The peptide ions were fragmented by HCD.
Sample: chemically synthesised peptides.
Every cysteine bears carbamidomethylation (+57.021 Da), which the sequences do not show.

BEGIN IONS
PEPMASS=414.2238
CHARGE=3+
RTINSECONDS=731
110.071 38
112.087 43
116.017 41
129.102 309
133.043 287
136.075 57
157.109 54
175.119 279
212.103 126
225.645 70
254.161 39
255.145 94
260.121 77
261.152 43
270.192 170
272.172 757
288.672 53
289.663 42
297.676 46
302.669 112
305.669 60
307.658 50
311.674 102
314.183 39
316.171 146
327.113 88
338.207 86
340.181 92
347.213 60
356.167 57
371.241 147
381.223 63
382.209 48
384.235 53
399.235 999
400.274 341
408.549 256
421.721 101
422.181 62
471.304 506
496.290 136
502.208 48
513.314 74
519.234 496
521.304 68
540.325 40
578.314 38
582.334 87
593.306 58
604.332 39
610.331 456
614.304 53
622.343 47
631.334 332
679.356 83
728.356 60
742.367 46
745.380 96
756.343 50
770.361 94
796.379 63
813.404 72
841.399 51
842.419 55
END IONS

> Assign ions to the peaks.
y1 +R 175.119
y2 +P 272.172
y4 +AK 471.304
y5 +C 631.334
y5++ 316.171
y6 +N 745.380
y7++ +P 421.721
b2 +RL 270.192
b3 +E 399.235
b4 +P 496.290
b5 +N 610.331
b5++ 305.669
b6 +C 770.361
b7 +A 841.399
y1-H2O 157.109
y2-H2O 254.161
y2-NH3 255.145
y5-NH3 614.304
y5-NH3++ 307.658
y6-NH3 728.356
b3-H2O 381.223
b3-NH3 382.209
b5-NH3 593.306
a3 371.241
a5 582.334
a6 742.367
a7 813.404
prec-NH3+++ 408.549
internal PN 212.103
immonium R-NH3 112.087
immonium C(cam) 133.043

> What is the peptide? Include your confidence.
* RLEPNCAKPR [0.99]

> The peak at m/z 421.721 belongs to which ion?
The identity of the m/z 421.721 peak is y7++: the last 7 residues (PNCAKPR), charge 2+.

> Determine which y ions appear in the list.
y1, y2, y4, y5, y6 and y7.